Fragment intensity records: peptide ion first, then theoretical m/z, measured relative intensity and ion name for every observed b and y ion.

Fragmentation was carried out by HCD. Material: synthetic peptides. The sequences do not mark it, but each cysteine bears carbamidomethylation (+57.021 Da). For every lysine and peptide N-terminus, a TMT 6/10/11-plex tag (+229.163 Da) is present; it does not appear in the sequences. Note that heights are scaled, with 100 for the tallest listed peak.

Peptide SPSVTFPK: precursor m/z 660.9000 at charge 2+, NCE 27
317.202 100 <b1>
376.276 5 <y1>
473.328 63 <y2>
501.287 5 <b3>
502.803 12 <y7(2+)>
600.355 17 <b4>
620.397 15 <y3>
701.403 14 <b5>
721.445 18 <y4>
848.472 17 <b6>
907.545 2 <y6>
1004.598 32 <y7>

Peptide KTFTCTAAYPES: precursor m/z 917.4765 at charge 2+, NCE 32
235.092 2 <y2>
332.145 36 <y3>
495.209 6 <y4>
587.428 4 <b1>
599.339 21 <b6(2+)>
634.857 62 <b7(2+)>
670.376 100 <b8(2+)>
688.476 2 <b2>
751.908 18 <b9(2+)>
835.544 1 <b3>
864.955 1 <b11(2+)>
936.592 2 <b4>
1096.623 1 <b5>
1197.670 2 <b6>
1268.707 5 <b7>
1339.744 10 <b8>
1502.808 4 <b9>

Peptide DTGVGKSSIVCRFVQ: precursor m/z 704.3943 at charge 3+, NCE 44
147.076 56 <y1>
246.145 11 <y2>
345.197 100 <b1>
393.213 2 <y3>
446.245 22 <b2>
503.266 52 <b3>
508.811 15 <b6(2+)>
549.314 7 <y4>
552.327 17 <b7(2+)>
595.843 56 <b8(2+)>
602.335 21 <b4>
652.385 24 <b9(2+)>
659.356 14 <b5>
701.919 16 <b10(2+)>
709.345 6 <y5>
755.424 2 <y11(2+)>
781.934 5 <b11(2+)>
808.413 7 <y6>
833.469 3 <y13(2+)>
883.993 3 <y14(2+)>
921.497 4 <y7>
933.519 2 <b13(2+)>
1008.530 5 <y8>
1095.562 7 <y9>

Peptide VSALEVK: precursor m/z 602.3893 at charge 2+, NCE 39
329.239 100 <b1>
376.276 92 <y1>
416.271 51 <b2>
475.344 80 <y2>
487.308 60 <b3>
600.392 56 <b4>
604.387 55 <y3>
717.471 36 <y4>
729.434 96 <b5>
788.508 25 <y5>
828.503 36 <b6>
875.540 94 <y6>

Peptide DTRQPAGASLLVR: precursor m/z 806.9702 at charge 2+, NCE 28
175.119 25 <y1>
274.187 2 <y2>
345.197 6 <b1>
358.227 1 <y7(2+)>
387.271 1 <y3>
446.245 2 <b2>
557.296 6 <b9(2+)>
584.352 3 <y11(2+)>
602.346 4 <b3>
613.838 11 <b10(2+)>
634.875 100 <y12(2+)>
670.380 11 <b11(2+)>
715.446 2 <y7>
719.914 6 <b12(2+)>
730.405 3 <b4>
786.483 4 <y8>
883.536 18 <y9>
1011.595 11 <y10>
1113.585 2 <b9>
1226.669 3 <b10>
1268.743 2 <y12>
1339.753 3 <b11>
1438.822 6 <b12>

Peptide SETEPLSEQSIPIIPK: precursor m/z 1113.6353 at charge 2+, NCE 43
317.202 12 <b1>
376.276 21 <y1>
446.245 24 <b2>
473.328 100 <y2>
547.292 18 <b3>
586.413 8 <y3>
676.335 52 <b4>
773.388 8 <b5>
796.549 5 <y5>
886.472 12 <b6>
973.504 6 <b7>
1102.547 6 <b8>
1230.605 4 <b9>
1317.637 4 <b10>

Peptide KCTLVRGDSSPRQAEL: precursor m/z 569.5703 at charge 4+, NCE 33
132.102 10 <y1>
261.145 1 <y2>
294.218 7 <b1(2+)>
357.201 1 <y6(2+)>
374.233 2 <b2(2+)>
406.258 11 <b6(3+)>
424.757 4 <b3(2+)>
425.265 4 <b7(3+)>
463.608 100 <b8(3+)>
481.299 8 <b4(2+)>
492.618 6 <b9(3+)>
510.274 1 <y14(3+)>
521.629 12 <b10(3+)>
530.833 7 <b5(2+)>
553.980 2 <b11(3+)>
606.014 8 <b12(3+)>
616.341 3 <y5>
672.379 1 <b14(3+)>
713.394 6 <y6>
715.393 6 <b15(3+)>
764.908 1 <y14(2+)>
781.940 1 <b10(2+)>
800.426 2 <y7>
844.923 4 <y15(2+)>
887.458 17 <y8>
1059.506 2 <y10>

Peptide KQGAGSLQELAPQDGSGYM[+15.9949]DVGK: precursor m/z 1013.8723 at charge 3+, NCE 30
376.276 4 <y1>
433.297 11 <y2>
494.303 2 <b6(2+)>
532.366 10 <y3>
550.845 4 <b7(2+)>
587.428 2 <b1>
614.874 12 <b8(2+)>
647.393 5 <y4>
679.396 51 <b9(2+)>
715.487 2 <b2>
735.938 64 <b10(2+)>
749.856 53 <y12(2+)>
771.456 96 <b11(2+)>
785.374 7 <y13(2+)>
794.428 4 <y5>
843.545 1 <b4>
884.012 5 <b13(2+)>
941.525 14 <b14(2+)>
970.036 2 <b15(2+)>
987.599 1 <b6>
1013.552 100 <b16(2+)>
1014.513 41 <y7>
1042.063 2 <b17(2+)>
1100.683 4 <b7>
1101.545 2 <y8>
1123.594 2 <b18(2+)>
1158.566 12 <y9>
1197.112 1 <b19(2+)>
1228.741 3 <b8>
1254.626 3 <b20(2+)>
1273.593 7 <y10>
1357.784 6 <b9>
1401.652 2 <y11>
1470.868 9 <b10>
1498.704 26 <y12>
1541.905 23 <b11>
1569.742 5 <y13>
1682.826 1 <y14>

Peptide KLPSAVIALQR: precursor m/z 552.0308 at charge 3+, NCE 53
175.119 83 <y1>
244.153 2 <y4(2+)>
294.218 53 <b1(2+)>
303.178 18 <y2>
350.760 38 <b2(2+)>
399.286 7 <b3(2+)>
416.262 11 <y3>
442.802 99 <b4(2+)>
478.321 100 <b5(2+)>
487.299 20 <y4>
527.855 34 <b6(2+)>
584.397 5 <b7(2+)>
587.428 28 <b1>
600.383 11 <y5>
699.451 7 <y6>
700.512 10 <b2>
740.487 2 <b10(2+)>
770.488 7 <y7>
857.520 7 <y8>
884.597 4 <b4>
954.573 11 <y9>
1067.657 3 <y10>